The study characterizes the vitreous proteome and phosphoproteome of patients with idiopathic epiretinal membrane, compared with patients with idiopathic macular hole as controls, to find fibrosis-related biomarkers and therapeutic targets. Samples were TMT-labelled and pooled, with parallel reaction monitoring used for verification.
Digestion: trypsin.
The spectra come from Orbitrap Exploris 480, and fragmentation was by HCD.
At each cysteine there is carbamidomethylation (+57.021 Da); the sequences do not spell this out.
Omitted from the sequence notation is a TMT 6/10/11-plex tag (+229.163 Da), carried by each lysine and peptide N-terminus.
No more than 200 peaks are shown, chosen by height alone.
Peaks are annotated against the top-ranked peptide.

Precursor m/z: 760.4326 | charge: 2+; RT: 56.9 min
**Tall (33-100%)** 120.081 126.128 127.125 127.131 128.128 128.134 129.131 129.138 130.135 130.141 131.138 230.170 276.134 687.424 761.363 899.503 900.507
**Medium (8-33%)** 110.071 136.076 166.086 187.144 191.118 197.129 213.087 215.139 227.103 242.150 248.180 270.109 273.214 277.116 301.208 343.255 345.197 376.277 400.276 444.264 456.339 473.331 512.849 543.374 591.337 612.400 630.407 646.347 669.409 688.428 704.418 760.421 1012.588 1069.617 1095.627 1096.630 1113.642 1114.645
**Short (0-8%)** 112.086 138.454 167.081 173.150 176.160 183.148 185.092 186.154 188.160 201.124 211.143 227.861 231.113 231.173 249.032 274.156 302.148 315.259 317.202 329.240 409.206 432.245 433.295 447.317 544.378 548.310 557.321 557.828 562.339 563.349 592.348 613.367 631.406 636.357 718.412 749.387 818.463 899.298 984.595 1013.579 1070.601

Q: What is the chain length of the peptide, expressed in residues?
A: Length: 12 residues.

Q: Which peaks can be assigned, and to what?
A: {"166.09": "y1", "343.26": "b1", "456.34": "b2", "543.37": "b3", "630.41": "b4", "687.42": "b5", "899.50": "b7", "1012.59": "b8", "1113.64": "b9", "276.13": "y2-H2O", "277.12": "y2-NH3", "669.41": "b5-H2O", "1095.63": "b9-H2O", "315.26": "a1", "984.60": "a8", "270.11": "GPD internal", "120.08": "Imm-F", "230.17": "tag ion", "126.13": "reporter", "127.13": "reporter", "127.13": "reporter", "128.13": "reporter", "128.13": "reporter", "129.13": "reporter", "129.14": "reporter", "130.14": "reporter", "130.14": "reporter", "131.14": "reporter", "231.17": "tag ion isotope", "544.38": "b3 isotope", "631.41": "b4 isotope", "688.43": "b5 isotope", "900.51": "b7 isotope", "1096.63": "b9-H2O isotope", "1114.65": "b9 isotope"}

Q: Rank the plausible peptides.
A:
1) LLSSGPDLTLQF | confident

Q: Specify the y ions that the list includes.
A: y1.

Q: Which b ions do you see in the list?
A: b1, b2, b3, b4, b5, b7, b8 and b9.

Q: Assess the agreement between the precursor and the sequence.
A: With a calculated m/z of 760.4321, the error comes to +0.7 ppm.